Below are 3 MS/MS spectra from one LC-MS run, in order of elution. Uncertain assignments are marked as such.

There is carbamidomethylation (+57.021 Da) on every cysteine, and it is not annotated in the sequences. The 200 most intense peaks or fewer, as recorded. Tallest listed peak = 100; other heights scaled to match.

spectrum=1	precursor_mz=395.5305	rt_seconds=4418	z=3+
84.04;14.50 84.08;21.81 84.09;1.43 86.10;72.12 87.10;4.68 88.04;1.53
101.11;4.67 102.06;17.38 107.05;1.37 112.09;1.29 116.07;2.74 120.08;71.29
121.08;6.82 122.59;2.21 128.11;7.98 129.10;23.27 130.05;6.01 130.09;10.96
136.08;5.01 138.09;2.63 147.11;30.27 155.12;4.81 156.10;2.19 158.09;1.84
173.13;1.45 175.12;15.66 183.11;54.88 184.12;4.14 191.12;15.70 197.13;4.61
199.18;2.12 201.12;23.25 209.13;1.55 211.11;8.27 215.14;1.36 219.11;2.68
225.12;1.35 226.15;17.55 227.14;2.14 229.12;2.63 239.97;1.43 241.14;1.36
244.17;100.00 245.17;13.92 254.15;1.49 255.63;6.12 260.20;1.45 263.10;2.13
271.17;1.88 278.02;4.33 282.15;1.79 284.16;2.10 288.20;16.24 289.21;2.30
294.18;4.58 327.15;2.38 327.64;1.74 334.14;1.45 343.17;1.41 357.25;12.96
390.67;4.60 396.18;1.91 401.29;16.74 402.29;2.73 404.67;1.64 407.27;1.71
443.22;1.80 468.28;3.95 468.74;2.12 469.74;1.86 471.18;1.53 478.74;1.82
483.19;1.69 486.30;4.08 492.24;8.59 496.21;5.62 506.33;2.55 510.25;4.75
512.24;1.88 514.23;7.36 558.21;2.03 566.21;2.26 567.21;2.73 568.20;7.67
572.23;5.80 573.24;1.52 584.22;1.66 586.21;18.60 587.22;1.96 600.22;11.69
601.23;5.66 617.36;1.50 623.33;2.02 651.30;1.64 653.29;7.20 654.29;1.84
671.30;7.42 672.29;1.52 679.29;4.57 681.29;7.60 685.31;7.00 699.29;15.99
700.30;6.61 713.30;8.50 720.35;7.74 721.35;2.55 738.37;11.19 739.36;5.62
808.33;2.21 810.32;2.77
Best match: EVAFDLEIPK with an aluminium ion in place of three protons (+23.958 Da); the site is not settled [fairly confident, 90%]
Protein match: Inter-alpha-trypsin inhibitor heavy chain H1 (ITIH1, P19827)
Peaks accounted for: 84.04 -> immonium E-H2O, 84.08 -> immonium K-NH3, 86.10 -> immonium L/I, 87.10 -> immonium L/I M+1, 88.04 -> immonium D, 101.11 -> immonium K, 102.06 -> a1, 120.08 -> immonium F, 121.08 -> immonium F M+1, 122.59 -> y2 2+, 129.10 -> y1-H2O, 130.09 -> y1-NH3, 147.11 -> y1, 191.12 -> internal-AF-CO, 201.12 -> a2, 211.11 -> b2-H2O, 219.11 -> internal-AF, 226.15 -> y2-H2O, 227.14 -> y2-NH3, 229.12 -> b2, 244.17 -> y2, 245.17 -> y2 M+1, 255.63 -> y4 2+, 263.10 -> internal-FD, 282.15 -> b3-H2O, 357.25 -> y3, 443.22 -> y7 2+, 478.74 -> y8 2+, 492.24 -> y4-H2O, 510.25 -> y4, 623.33 -> y5, 720.35 -> y6-H2O, 721.35 -> y6-H2O M+1, 738.37 -> y6, 810.32 -> b7-H2O

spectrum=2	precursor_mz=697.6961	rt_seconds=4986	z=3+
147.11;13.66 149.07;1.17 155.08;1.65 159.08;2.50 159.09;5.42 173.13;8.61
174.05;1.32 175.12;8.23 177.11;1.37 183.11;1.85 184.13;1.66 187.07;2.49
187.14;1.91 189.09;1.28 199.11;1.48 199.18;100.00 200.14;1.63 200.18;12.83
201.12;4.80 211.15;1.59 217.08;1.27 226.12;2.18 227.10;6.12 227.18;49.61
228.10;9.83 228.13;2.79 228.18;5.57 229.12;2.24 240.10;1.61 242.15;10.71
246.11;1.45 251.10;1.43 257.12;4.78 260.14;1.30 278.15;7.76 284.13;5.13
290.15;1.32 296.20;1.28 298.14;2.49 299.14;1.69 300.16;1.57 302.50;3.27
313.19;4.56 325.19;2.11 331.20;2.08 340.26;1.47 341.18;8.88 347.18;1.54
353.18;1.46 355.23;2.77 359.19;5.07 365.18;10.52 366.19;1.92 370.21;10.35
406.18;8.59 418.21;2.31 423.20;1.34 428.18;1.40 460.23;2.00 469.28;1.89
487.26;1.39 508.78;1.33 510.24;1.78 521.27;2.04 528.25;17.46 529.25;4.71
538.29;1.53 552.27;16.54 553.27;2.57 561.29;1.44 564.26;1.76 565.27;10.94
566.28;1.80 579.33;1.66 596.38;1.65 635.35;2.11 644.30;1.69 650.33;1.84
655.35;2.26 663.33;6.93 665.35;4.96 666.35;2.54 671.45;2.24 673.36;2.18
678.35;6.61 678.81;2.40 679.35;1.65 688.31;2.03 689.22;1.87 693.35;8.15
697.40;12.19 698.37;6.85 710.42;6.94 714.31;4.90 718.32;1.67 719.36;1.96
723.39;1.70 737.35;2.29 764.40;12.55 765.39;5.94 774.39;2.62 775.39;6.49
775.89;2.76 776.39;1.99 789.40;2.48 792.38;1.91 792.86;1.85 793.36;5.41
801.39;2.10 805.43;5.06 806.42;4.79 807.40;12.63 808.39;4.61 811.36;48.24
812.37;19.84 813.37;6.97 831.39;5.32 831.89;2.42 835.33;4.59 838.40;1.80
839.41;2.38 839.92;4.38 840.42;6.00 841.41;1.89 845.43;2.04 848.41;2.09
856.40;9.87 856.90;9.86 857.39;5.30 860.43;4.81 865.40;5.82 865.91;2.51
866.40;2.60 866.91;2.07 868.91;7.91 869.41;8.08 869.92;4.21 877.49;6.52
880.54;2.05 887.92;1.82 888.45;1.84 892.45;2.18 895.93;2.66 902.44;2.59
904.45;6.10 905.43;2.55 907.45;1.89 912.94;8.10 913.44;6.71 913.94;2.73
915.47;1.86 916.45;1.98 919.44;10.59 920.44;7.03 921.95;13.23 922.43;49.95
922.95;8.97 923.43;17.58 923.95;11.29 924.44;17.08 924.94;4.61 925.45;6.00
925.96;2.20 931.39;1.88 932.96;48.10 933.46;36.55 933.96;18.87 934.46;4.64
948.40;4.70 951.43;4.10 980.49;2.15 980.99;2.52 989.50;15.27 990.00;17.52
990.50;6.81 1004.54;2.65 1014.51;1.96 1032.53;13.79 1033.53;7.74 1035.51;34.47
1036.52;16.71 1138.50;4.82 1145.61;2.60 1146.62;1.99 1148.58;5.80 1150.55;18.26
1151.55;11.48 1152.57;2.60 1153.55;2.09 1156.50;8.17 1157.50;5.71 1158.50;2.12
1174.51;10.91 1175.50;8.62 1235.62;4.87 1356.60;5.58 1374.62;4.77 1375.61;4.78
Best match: unassigned

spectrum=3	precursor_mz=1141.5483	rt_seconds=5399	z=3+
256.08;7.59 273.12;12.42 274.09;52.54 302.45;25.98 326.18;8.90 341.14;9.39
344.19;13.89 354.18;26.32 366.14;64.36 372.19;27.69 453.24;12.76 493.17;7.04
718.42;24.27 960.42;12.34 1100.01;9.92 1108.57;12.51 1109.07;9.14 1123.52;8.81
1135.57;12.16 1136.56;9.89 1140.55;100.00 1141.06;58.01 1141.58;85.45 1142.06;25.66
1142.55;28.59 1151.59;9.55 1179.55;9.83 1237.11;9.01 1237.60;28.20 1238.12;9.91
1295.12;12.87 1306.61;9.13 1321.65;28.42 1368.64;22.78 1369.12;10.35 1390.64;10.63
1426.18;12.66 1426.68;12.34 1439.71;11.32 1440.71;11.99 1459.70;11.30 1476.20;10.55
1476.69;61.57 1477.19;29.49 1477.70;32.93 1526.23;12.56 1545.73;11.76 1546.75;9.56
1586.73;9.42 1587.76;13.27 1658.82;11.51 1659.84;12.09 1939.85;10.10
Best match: no peptide assigned

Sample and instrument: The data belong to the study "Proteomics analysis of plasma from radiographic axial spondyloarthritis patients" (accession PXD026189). Sample: Homo sapiens. The sample: material: depleted plasma; time: baseline; treatment: none (pre-treatment); clinical group: axial spondyloarthritis, responder. Proteins were subjected to digestion with trypsin. Data acquired on Q Exactive HF.